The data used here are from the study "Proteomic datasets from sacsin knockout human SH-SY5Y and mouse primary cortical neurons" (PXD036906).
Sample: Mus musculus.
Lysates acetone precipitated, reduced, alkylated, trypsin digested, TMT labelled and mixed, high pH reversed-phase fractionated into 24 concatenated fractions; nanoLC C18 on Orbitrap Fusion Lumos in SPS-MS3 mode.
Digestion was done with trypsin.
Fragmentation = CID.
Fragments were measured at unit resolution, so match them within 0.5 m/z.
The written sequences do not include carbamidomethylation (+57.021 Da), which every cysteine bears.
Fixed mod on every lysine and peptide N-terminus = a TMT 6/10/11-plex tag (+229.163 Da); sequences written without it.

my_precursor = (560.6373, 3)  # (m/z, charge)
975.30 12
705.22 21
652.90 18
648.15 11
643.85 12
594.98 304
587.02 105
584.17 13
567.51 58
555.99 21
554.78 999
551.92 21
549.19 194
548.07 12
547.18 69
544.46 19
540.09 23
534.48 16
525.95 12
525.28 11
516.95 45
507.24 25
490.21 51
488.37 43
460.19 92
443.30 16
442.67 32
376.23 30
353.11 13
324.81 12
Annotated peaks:
- y1, 376.23
- y2, 490.21
- y3, 547.18
- y5, 705.22
- y8(2+), 549.19
- b7(2+), 488.37
- b8(2+), 516.95
- b10-H2O(2+), 587.02
- y7-NH3(2+) or y7-H2O(2+), 460.19
- p-H2O(3+), 554.78
- y3 M+1, 548.07
Best hit: ALGICCAGTGNK
Probability: 0.99
Close rivals: n/a
Theoretical neutral mass: 1678.8900 Da | Intensity explained: 72% | Backbone bonds with an ion: 6 of 11 | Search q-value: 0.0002 | Organism: Mus musculus | Observed mass: 1678.890 Da | Stretches of unproven order: A1-I4, C5-A7